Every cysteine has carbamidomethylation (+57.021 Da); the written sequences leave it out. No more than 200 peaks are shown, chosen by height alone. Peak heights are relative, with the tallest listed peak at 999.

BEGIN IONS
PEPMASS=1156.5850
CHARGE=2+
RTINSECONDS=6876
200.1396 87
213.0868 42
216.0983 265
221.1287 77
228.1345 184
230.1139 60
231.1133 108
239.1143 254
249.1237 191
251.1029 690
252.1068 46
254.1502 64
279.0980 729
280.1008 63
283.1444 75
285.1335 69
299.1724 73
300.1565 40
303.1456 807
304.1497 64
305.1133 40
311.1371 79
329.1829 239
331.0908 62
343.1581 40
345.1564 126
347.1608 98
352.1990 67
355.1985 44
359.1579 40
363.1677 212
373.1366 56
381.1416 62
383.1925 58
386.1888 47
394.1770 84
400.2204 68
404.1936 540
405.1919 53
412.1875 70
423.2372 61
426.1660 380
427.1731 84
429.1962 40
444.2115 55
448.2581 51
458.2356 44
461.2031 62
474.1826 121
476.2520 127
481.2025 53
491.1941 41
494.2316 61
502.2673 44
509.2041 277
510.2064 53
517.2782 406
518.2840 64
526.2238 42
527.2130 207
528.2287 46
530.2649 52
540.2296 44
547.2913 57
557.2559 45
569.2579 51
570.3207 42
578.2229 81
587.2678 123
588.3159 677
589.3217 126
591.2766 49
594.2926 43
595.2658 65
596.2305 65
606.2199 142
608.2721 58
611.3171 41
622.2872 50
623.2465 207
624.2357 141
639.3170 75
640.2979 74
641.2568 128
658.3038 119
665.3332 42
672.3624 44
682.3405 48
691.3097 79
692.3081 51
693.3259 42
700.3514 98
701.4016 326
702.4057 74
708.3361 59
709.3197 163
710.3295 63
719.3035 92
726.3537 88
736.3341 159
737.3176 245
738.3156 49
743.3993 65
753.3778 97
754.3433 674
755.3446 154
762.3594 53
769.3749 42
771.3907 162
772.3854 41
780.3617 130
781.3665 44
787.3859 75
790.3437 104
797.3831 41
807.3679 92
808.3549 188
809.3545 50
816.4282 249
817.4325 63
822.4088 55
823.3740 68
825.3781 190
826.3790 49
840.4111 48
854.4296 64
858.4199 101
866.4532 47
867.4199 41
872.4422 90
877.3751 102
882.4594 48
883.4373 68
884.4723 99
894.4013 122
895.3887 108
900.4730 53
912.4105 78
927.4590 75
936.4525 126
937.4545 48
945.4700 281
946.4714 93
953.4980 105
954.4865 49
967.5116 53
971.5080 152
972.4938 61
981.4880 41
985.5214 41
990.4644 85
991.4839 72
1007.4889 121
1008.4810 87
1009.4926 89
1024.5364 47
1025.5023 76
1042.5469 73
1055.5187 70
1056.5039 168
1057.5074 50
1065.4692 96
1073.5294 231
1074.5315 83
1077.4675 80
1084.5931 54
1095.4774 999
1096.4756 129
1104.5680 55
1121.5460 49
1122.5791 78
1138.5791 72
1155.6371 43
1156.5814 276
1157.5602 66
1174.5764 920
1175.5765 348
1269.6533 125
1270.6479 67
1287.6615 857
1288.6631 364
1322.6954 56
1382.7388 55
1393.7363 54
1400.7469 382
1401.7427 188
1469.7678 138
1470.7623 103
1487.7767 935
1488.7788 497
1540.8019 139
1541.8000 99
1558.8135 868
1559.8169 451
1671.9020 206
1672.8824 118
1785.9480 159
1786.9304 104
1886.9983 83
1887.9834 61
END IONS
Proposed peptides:
1. DYFTNLASLLTQEDIALTHF, 90%
Elemental formula: C106H158N24O34
Explained intensity: 72%
Fragment matches:
mz,ion
200.14,NL-CO internal
216.10,TN internal
221.13,FT-CO internal
228.13,NL internal
230.11,TQ internal
231.11,FT-H2O internal
239.11,TH internal
249.12,FT internal
251.10,a(2)
252.11,a(2) isotope
279.10,b(2)
280.10,b(2) isotope
283.14,YF-CO internal
285.13,y(2)-H2O
299.17,NLA internal
300.16,DIA internal
303.15,y(2)
304.15,y(2) isotope
311.14,YF internal
329.18,TNL internal
345.16,FTN-H2O internal
352.20,LTH internal
359.16,TQE internal
363.17,FTN internal
373.14,QED internal
394.18,YFT-H2O internal
400.22,TNLA internal
404.19,y(3)
412.19,YFT internal
423.24,ALTH internal
426.17,b(3)
427.17,b(3) isotope
429.20,EDIA internal
474.18,TQED internal
476.25,FTNL internal
509.20,b(4)-H2O
510.21,b(4)-H2O isotope
517.28,y(4)
518.28,y(4) isotope
527.21,b(4)
588.32,y(5)
589.32,y(5) isotope
623.25,b(5)-H2O
624.24,b(5)-NH3
641.26,b(5)
701.40,y(6)
702.41,y(6) isotope
736.33,b(6)-H2O
737.32,b(6)-NH3
738.32,b(6)-NH3 isotope
754.34,b(6)
755.34,b(6) isotope
771.39,y(14)-NH3^2+
797.38,a(7)
807.37,b(7)-H2O
808.35,b(7)-NH3
809.35,b(7)-NH3 isotope
816.43,y(7)
817.43,y(7) isotope
825.38,b(7)
826.38,b(7) isotope
884.47,y(16)-H2O^2+
894.40,b(8)-H2O
895.39,b(8)-NH3
912.41,b(8)
927.46,y(8)-H2O
945.47,y(8)
946.47,y(8) isotope
1007.49,b(9)-H2O
1025.50,b(9)
1055.52,y(9)-H2O
1056.50,y(9)-NH3
1057.51,y(9)-NH3 isotope
1073.53,y(9)
1074.53,y(9) isotope
1121.55,b(10)-NH3
1138.58,b(10)
1156.58,precursor^2+
1174.58,y(10)
1175.58,y(10) isotope
1269.65,y(11)-H2O
1270.65,y(11)-H2O isotope
1287.66,y(11)
1288.66,y(11) isotope
1382.74,y(12)-H2O
1400.75,y(12)
1401.74,y(12) isotope
1469.77,y(13)-H2O
1470.76,y(13)-H2O isotope
1487.78,y(13)
1488.78,y(13) isotope
1540.80,y(14)-H2O
1541.80,y(14)-H2O isotope
1558.81,y(14)
1559.82,y(14) isotope
1671.90,y(15)
1785.95,y(16)
1887.00,y(17)

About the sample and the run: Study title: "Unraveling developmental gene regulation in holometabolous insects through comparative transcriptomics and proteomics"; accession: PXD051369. The sample was taken from Bombyx mori. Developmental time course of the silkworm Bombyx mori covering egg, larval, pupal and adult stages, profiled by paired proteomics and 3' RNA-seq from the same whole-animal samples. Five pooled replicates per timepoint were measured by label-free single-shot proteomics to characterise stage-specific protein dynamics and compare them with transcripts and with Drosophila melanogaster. Sample details: material: whole animal; time: egg, freshly laid (white); stage: egg. Digestion was done with trypsin. Instrument = Orbitrap Exploris 480; fragmentation = HCD.